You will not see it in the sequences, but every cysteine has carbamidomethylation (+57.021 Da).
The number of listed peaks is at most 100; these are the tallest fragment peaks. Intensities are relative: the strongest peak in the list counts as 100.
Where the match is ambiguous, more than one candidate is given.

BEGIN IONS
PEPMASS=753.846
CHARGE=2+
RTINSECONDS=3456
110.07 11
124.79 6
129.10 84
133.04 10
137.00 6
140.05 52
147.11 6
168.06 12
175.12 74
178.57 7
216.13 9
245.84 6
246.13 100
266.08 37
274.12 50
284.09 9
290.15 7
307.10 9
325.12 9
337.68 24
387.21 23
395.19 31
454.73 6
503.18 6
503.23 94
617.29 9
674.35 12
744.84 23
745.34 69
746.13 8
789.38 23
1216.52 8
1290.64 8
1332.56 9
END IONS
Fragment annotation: 133.04 is a1, 175.12 is y1, 246.13 is a2, 274.12 is b2, 290.15 is y2, 387.21 is b3, 395.19 is y6++, 503.23 is y8++, 617.29 is y10++, 674.35 is y5, 744.84 is p-H2O++, 745.34 is p-NH3++, 789.38 is y6, 1216.52 is y10-NH3, 1332.56 is b11
Candidates:
* CLLDTDDEVRDR, 99%
Modifications: only the fixed ones | Calculated monoisotopic mass: 1505.6780 Da | Share of listed intensity explained: 63% | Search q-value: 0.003 | Protein match: Coatomer subunit gamma (NEMVEDRAFT_v1g186367, A7S6Q5) | Protein's organism: Nematostella vectensis | Measured neutral mass: 1505.677 Da | Residues whose order the peaks leave open: C1-L2, T5-D6, E8-R10

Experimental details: This one is from Nematostella vectensis. Enzymatic digestion was performed using trypsin. Precursors were fragmented using HCD; instrument: Q Exactive.